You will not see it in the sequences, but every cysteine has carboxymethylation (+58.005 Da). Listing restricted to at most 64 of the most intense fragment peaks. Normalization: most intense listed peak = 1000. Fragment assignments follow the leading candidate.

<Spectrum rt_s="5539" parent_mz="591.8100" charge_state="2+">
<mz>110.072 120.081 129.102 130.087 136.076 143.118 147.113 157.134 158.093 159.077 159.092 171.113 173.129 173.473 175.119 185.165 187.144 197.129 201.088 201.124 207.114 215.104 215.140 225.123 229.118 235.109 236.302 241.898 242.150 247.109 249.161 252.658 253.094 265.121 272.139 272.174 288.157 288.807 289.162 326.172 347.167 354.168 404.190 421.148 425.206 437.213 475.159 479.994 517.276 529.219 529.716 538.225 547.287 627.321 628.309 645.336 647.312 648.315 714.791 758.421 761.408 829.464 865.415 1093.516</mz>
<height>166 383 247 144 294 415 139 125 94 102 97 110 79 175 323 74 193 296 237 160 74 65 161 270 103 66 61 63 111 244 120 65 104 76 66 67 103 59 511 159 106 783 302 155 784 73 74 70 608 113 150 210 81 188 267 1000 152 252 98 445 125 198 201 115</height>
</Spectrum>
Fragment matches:
y6	645.336
b4	425.206
b3	354.168
y5	517.276
y3	289.162
y7	758.421
y1	175.119
y4	404.190
a2	197.129
b2	225.123
y6-NH3	628.309
int. EA	201.088
y8	829.464
y6-H2O	627.321
int. LD-CO	201.124
a3	326.172
int. LQ	242.150
int. LD	229.118
y1-NH3	158.093
b2-H2O	207.114
y3-NH3	272.139
Peptide matches:
1. (pyro)-QLEALQLDGGR, 99%
Mods: cyclisation to pyroglutamate on the N-terminus; Molecular formula: C50H83N15O18; Calculated monoisotopic mass: 1181.6041 Da; Error: +1.2 ppm; Share of listed intensity explained: 54%; Bond coverage: 8 of 10; Stretches of unproven order: Q1-L2

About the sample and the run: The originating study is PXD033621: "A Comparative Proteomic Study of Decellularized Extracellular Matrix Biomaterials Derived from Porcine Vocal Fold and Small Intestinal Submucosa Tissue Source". The biological material was derived from Sus scrofa. Enzyme used for proteolysis: trypsin. Mass spectrometer used: Orbitrap Fusion.